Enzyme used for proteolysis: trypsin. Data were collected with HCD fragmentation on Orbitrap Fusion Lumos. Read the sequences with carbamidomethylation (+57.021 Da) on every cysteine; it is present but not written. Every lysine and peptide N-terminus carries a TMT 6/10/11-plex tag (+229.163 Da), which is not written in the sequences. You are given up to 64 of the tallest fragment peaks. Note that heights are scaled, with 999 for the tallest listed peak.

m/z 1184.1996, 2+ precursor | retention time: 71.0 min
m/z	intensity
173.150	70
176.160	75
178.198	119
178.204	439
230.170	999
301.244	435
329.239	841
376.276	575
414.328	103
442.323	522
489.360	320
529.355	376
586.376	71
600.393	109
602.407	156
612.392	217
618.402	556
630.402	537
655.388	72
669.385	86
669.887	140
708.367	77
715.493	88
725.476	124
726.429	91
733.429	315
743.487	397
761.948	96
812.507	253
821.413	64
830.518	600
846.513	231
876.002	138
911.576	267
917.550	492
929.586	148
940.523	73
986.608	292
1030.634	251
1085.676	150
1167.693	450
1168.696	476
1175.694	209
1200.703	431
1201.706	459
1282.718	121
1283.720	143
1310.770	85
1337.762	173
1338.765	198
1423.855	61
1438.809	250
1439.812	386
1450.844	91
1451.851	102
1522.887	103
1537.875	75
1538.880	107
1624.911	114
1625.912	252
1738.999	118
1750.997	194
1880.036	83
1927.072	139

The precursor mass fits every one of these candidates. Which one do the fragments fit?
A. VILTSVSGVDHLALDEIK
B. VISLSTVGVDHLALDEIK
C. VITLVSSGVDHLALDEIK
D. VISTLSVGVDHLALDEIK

D, peptide VISTLSVGVDHLALDEIK.

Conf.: 99%
Peaks accounted for: 230.170 [whole tag]; 301.244 [a1]; 329.239 [b1]; 376.276 [y1]; 414.328 [a2]; 442.323 [b2]; 489.360 [y2]; 529.355 [b3]; 600.393 [y3-H2O]; 602.407 [a4]; 612.392 [b4-H2O]; 618.402 [y3]; 630.402 [b4]; 669.385 [b11++]; 669.887 [b11++ isotope]; 715.493 [a5]; 725.476 [b5-H2O]; 733.429 [y4]; 743.487 [b5]; 812.507 [b6-H2O]; 830.518 [b6]; 846.513 [y5]; 911.576 [b7-H2O]; 917.550 [y6]; 929.586 [b7]; 986.608 [b8]; 1030.634 [y7]; 1085.676 [b9]; 1167.693 [y8]; 1168.696 [y8 isotope]; 1175.694 [precursor-NH3++]; 1200.703 [b10]; 1201.706 [b10 isotope]; 1282.718 [y9]; 1283.720 [y9 isotope]; 1337.762 [b11]; 1338.765 [b11 isotope]; 1438.809 [y11]; 1439.812 [y11 isotope]; 1450.844 [b12]; 1451.851 [b12 isotope]; 1537.875 [y12]; 1538.880 [y12 isotope]; 1624.911 [y13]